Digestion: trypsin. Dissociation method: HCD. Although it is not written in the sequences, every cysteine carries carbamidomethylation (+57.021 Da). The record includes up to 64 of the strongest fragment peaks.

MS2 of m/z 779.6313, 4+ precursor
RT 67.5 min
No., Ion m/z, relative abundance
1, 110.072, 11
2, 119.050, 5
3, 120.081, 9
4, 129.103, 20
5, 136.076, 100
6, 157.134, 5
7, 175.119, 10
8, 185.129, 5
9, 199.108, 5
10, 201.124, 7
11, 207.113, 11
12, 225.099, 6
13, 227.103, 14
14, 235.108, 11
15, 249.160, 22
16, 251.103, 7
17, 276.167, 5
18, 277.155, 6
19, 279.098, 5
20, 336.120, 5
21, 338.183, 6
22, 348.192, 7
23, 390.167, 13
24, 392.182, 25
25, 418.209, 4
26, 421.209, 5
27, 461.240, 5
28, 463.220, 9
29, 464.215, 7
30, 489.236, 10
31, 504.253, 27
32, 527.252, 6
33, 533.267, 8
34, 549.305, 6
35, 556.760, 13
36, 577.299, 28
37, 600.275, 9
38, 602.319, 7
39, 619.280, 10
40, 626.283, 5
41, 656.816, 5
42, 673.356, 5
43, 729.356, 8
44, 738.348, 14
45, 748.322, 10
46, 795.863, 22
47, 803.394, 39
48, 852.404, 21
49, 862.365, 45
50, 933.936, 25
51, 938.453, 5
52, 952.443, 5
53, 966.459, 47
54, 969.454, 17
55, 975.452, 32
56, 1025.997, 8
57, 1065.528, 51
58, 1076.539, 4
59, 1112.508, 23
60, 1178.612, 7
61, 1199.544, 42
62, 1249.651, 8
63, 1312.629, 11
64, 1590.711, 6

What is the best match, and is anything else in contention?
KYGDIPEYVLAYIDYLSHLNEDNNTR, confident

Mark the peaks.
Imm-H = 110.072, Imm-Y = 136.076, int(LA-CO) = 157.134, y1+ = 175.119, int(LA) = 185.129, int(PE-CO) = 199.108, int(LS) = 201.124, int(AY-CO) = 207.113, int(SH) = 225.099, int(PE) = 227.103, int(AY) = 235.108, int(YI-CO) = 249.160, int(DY-CO) = 251.103, y2+ = 276.167, int(YI) = 277.155, int(DY) = 279.098, int(YGD) = 336.120, int(LSH) = 338.183, int(LAY) = 348.192, int(PEY) = 390.167, int(EYV) = 392.182, int(AYID) = 463.220, b4+ = 464.215, int(PEYV) = 489.236, y4+ = 504.253, b9++ = 533.267, a5+ = 549.305, y9++ = 556.760, b5+ = 577.299, y10++ = 600.275, int(PEYVL) = 602.319, y5+ = 619.280, y11++ = 656.816, int(PEYVLA) = 673.356, y12++ = 738.348, y6+ = 748.322, y13++ = 795.863, b7+ = 803.394, y14++ = 852.404, y7+ = 862.365, y15++ = 933.936, b8+ = 966.459, y16++ = 969.454, y8+ = 975.452, y17++ = 1025.997, b9+ = 1065.528, y9+ = 1112.508, b10+ = 1178.612, y10+ = 1199.544, b11+ = 1249.651, y11+ = 1312.629, y13+ = 1590.711

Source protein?
Cleavage stimulation factor subunit 3 (CSTF3, Q12996, Homo sapiens), residues 439 to 464.

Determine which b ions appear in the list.
b4, b5, b7, b8, b9, b10 and b11.

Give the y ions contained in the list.
y1, y2, y4, y5, y6, y7, y8, y9, y10, y11, y12, y13, y14, y15, y16 and y17.

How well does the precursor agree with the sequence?
Compared with the calculated m/z (779.6306), the error amounts to +0.8 ppm.